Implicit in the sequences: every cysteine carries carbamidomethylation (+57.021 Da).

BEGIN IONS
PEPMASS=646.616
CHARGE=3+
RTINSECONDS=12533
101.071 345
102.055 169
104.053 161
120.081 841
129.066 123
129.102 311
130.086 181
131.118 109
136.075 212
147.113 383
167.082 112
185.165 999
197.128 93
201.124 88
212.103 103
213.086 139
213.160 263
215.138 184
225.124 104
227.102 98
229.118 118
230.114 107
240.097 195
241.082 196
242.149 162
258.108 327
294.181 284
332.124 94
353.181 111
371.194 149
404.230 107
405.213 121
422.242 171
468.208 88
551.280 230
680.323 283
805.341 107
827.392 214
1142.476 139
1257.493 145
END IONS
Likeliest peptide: VLQELDMS(ph)DFEEQFK
ID confidence: 0.99
Mods: phosphorylation on S8 | Elemental formula: C82H125N18O32PS | Monoisotopic mass: 1936.8166 Da | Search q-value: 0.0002 | From protein: Formin-like protein 1 (FMNL1, O95466) | Location: 668-682 | Protein's organism: Homo sapiens
Peak assignments:
  101.07 immonium Q
  102.06 immonium E
  104.05 immonium M
  120.08 immonium F
  129.10 y1-H2O
  130.09 y1-NH3
  147.11 y1
  185.17 a2
  201.12 int. LD-CO
  213.16 b2
  229.12 int. LD
  230.11 int. QE-CO
  240.10 int. QE-H2O
  242.15 int. LQ
  258.11 int. QE
  294.18 y2
  353.18 int. LQE-H2O
  371.19 int. LQE
  404.23 y3-H2O
  405.21 y3-NH3
  422.24 y3
  551.28 y4
  680.32 y5
  827.39 y6
  1142.48 y9-H3PO4

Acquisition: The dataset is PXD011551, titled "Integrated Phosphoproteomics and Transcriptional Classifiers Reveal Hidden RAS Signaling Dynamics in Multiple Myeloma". The sample was prepared from Homo sapiens. Recorded for this sample: health: multiple myeloma; strain: AMO-1; extract: phosphopeptide enrichment (Fe3+-IMAC). The enzyme used for digestion was trypsin. The instrument was Q Exactive Plus, and the fragmentation method was HCD.